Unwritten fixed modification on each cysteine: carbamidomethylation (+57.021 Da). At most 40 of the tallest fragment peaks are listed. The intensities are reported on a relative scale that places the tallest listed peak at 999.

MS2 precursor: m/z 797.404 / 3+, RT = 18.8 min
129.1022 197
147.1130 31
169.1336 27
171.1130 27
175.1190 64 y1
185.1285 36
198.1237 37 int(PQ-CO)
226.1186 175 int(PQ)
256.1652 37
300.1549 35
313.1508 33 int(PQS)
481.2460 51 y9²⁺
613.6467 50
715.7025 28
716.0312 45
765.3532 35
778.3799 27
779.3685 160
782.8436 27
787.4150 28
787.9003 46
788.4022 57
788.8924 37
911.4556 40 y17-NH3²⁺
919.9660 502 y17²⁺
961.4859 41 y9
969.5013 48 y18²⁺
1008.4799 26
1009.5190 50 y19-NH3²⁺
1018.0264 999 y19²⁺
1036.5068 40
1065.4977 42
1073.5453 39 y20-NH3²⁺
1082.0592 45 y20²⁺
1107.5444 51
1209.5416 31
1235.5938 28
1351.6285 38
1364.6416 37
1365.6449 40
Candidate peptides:
1. [+43.0058]-SPQPVPSPRPQSQPPHSSPSPR	90%
Mods: carbamylation on the N-terminus
Elemental formula: C102H160N34O33
Monoisotopic mass: 2389.1887 Da
Matched intensity: 63%
From protein: Histone acetyltransferase p300 (EP300, Q09472)
Location: 2309-2330
Protein's organism: Homo sapiens
Measured neutral mass: 2389.190 Da
Order not fixed by the main ion series: S1-P2, P6-Q13, P14-P21

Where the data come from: The specimen is from Homo sapiens. Recorded for this sample: clinical group: histologically normal; time: adult; material: natural killer cells; extract: basic reversed-phase peptide fractionation; method: basic reversed-phase fractionation, LTQ Orbitrap Elite; fraction: 17. Peptides were generated by digestion with trypsin. Fragmentation | HCD.